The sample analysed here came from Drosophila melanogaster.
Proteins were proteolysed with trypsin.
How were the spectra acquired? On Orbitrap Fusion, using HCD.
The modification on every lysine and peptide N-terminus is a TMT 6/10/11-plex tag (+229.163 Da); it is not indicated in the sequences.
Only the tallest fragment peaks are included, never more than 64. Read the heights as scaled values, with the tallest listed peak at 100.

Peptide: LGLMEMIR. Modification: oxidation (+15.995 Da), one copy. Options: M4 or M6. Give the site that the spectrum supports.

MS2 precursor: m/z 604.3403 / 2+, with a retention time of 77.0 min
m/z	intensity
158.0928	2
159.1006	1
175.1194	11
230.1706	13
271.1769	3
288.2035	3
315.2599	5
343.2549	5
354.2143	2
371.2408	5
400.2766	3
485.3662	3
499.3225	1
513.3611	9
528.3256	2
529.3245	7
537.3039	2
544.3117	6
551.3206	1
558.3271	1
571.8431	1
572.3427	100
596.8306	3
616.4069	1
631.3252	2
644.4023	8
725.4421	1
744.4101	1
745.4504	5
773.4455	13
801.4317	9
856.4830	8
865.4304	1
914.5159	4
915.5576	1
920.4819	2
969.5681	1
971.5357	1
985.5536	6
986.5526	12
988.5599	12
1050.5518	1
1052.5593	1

Site = M6; peptide = LGLMEM[+15.9949]IR. M6 accounts for b4 at 644.4023 and b5 at 773.4455, which M4 cannot do.

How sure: 99%
Assigned peaks: y1 (175.1194); y2 (288.2035); y7 (865.4304); b1 (343.2549); b2 (400.2766); b3 (513.3611); b4 (644.4023); b5 (773.4455); b6 (920.4819); y1-NH3 (158.0928); y2-NH3 (271.1769); y3-CH4SO (371.2408); y5-CH4SO (631.3252); y6-CH4SO (744.4101); y7-CH4SO (801.4317); b6-CH4SO (856.4830); b7-CH4SO (969.5681); a1 (315.2599); a3 (485.3662); a4 (616.4069); a5 (745.4504); prec-CH4SO++ (572.3427); cleaved tag (230.1706)